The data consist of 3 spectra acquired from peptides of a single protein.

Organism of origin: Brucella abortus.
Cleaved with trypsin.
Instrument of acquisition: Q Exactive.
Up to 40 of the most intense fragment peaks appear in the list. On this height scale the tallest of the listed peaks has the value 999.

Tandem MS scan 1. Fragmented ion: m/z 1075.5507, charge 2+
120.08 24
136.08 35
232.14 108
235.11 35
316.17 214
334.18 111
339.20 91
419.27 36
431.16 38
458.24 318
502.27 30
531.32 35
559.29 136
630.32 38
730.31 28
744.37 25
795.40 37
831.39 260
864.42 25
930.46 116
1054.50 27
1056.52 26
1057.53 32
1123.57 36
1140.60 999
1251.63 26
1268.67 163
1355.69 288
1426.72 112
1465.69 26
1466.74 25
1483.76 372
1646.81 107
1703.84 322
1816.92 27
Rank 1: FSVIGYGASQPIVSNATPEGR
P(correct): 99%
Annotated peaks:
1140.60 → y11
1483.76 → y15
1703.84 → y17
458.24 → y4
1355.69 → y13
831.39 → y8
316.17 → b3-18
1268.67 → y12
559.29 → y5
930.46 → y9
1426.72 → y14
334.18 → b3
232.14 → y2
1646.81 → y16
339.20 → internal QPI
630.32 → y6
795.40 → b8
1123.57 → y11-17
136.08 → imm(Y)
235.11 → b2
1816.92 → y18
1251.63 → y12-17
1466.74 → y15-17
744.37 → y7
864.42 → b9-18
120.08 → imm(F)

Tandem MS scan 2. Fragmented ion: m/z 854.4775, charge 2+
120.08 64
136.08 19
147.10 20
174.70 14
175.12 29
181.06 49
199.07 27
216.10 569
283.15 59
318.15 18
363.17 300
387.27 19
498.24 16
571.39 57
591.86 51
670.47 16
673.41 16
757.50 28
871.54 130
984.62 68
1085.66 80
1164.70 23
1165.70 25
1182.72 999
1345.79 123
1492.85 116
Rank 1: SQFYPTLNSVAIVLR
P(correct): 99%
Annotated peaks:
1182.72 → y11
216.10 → b2
363.17 → b3
871.54 → y8
1345.79 → y12
1492.85 → y13
1085.66 → y10
984.62 → y9
120.08 → imm(F)
571.39 → y5
591.86 → y11^2
175.12 → y1
757.50 → y7
199.07 → b2-17
1165.70 → y11-17
1164.70 → y11-18
387.27 → y3
136.08 → imm(Y)
673.41 → y12^2
670.47 → y6

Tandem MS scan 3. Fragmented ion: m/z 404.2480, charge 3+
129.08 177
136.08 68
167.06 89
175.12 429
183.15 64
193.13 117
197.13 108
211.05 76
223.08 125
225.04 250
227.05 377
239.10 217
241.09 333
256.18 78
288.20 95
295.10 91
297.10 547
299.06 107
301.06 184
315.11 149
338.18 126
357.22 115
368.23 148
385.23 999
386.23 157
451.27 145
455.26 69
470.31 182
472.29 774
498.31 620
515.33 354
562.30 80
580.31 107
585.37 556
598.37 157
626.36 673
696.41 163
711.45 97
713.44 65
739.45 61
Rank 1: RVEIQISPLR
P(correct): 99%
Annotated peaks:
472.29 → y4
626.36 → b5
498.31 → b4
585.37 → y5
175.12 → y1
470.31 → a4
696.41 → y6-17
598.37 → a5
368.23 → y3-17
193.13 → y3^2
357.22 → y6^2
711.45 → a6
288.20 → y2
256.18 → b2
455.26 → y4-17
713.44 → y6
739.45 → b6

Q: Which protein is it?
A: OmpA family protein (BruAb1_1209, Q57CT7).

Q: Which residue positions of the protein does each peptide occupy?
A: SQFYPTLNSVAIVLR (123-137), FSVIGYGASQPIVSNATPEGR (184-204), RVEIQISPLR (209-218).

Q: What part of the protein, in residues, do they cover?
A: Coverage: 46 of 220 residues, 21%.